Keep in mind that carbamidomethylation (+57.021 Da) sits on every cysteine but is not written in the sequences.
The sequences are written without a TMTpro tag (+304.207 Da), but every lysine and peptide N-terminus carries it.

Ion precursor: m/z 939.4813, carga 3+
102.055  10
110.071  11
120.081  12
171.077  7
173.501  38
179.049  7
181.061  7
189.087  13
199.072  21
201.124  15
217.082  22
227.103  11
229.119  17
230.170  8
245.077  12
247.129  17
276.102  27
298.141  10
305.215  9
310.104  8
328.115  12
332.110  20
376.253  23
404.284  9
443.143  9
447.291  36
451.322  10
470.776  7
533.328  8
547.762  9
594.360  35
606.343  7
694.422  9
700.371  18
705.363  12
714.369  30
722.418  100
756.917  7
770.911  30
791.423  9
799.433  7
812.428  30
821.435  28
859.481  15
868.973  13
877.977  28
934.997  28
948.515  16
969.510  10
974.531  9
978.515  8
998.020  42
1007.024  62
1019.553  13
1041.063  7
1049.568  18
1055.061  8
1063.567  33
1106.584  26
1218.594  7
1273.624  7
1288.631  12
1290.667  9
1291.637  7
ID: AAFQPEASPSHLTLNSGLVESEDL (confidence 0.99)
Calculated mass: 2815.4201 Da | Precursor error: +0.7 ppm | Bond coverage: 17 of 23 | Protein: Palladin (Palld, Q9ET54) | Species: Mus musculus | Residues whose order the peaks leave open: P5-E6, P9-S10, V19-E22, D23-L24
Peak identities: 102.055 = E immonium, 110.071 = H immonium, 120.081 = F immonium, 189.087 = internal ES-CO, 199.072 = internal ES-H2O, 217.082 = internal ES, 227.103 = internal PE, 229.119 = y2-H2O, 245.077 = internal ED, 247.129 = y2, 298.141 = internal PEA, 305.215 = whole tag, 332.110 = internal SED, 376.253 = b1, 447.291 = b2, 594.360 = b3, 694.422 = a4, 705.363 = b11-H2O 2+, 714.369 = b11 2+, 722.418 = b4, 770.911 = b12 2+, 812.428 = b13-H2O 2+, 821.435 = b13 2+, 868.973 = b14-H2O 2+, 877.977 = b14 2+, 934.997 = b15 2+, 948.515 = b6, 969.510 = b16-H2O 2+, 978.515 = b16 2+, 998.020 = b17-H2O 2+, 1007.024 = b17 2+, 1019.553 = b7, 1055.061 = b18-NH3 2+, 1063.567 = b18 2+, 1106.584 = b8, 1290.667 = b10

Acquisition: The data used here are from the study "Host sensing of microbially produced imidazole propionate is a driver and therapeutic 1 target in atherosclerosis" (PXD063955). The sample derives from Mus musculus. Enzyme: trypsin. Recorded with HCD fragmentation (instrument: Orbitrap Fusion).